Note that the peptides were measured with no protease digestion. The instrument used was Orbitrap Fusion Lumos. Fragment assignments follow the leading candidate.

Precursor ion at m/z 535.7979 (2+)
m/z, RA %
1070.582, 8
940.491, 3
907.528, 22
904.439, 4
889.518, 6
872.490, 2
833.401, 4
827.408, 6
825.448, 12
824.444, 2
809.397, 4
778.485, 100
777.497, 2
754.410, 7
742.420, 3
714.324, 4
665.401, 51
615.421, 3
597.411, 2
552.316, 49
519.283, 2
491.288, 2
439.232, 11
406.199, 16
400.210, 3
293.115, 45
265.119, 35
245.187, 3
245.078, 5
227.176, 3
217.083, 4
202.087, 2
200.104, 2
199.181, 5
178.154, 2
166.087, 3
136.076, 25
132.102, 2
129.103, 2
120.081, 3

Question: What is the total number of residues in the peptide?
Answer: 8 residues.

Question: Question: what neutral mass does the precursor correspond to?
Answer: The value is 1069.581 Da, the product of (m/z − 1.00728) and 2.

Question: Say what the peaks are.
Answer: y(3) at 439.232, y(4) at 552.316, y(5) at 665.401, y(6) at 778.485, y(7) at 907.528, b(2) at 293.115, b(3) at 406.199, b(4) at 519.283, b(7) at 889.518, b(7)-NH3 at 872.490, a(2) at 265.119, a(4) at 491.288, int LI-CO at 199.181, int LI at 227.176, immonium Y at 136.076

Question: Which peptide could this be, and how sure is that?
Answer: YELIITRY
Probability: 99%

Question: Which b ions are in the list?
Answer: b2, b3, b4 and b7.

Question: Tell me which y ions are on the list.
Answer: y3, y4, y5, y6 and y7.

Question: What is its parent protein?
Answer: Calpain-1 catalytic subunit (CAPN1, P07384), residues 656 to 663.